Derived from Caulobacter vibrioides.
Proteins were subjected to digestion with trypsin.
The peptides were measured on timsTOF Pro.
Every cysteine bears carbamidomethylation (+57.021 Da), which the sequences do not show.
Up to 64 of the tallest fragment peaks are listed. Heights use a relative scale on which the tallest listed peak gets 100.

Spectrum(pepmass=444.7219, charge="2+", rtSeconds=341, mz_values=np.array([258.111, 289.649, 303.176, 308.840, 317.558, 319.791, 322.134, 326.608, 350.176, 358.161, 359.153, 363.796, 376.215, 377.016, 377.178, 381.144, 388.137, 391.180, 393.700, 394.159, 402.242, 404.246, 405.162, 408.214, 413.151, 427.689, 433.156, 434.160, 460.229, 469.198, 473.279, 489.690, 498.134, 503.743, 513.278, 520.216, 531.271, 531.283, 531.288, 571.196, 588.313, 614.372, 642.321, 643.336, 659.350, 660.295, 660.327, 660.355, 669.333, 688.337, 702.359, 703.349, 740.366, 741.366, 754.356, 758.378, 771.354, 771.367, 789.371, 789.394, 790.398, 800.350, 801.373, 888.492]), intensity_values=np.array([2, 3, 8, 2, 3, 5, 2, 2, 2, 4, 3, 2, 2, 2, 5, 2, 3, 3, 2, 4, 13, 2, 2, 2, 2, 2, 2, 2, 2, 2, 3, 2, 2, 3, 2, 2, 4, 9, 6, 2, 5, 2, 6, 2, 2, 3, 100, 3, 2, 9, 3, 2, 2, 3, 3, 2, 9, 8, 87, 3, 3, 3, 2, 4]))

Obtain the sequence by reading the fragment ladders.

Precursor m/z = 444.7219, charge = 2+, neutral mass = 887.429 Da.

y series, reading in from the C-terminus, initial value water plus a proton (19.018):
y2 303.176: +284.158 = perhaps Q + R (order unknown)
y3 402.242: +99.066 = V
y4 531.288: +129.046 = E
y5 660.327: +129.039 = E
y6 789.371: +129.044 = E
Going from the last y ion to the whole peptide (MH+): 99.07 = V

Putting the steps together: VEEEV<gap 284.158>. This is not a full sequence.

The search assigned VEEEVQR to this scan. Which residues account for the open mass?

The gap of 284.158 is QR, calculated 284.160.
The peptide's calculated mass is 887.435 Da.

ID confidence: near certain, 99%
Ion assignments: y2 at 303.176; b3 at 358.161; y3 at 402.242; b4-18 at 469.198; y4-18 at 513.278; y4 at 531.288; y5-18 at 642.321; y5 at 660.327; y6-18 at 771.367; y6 at 789.371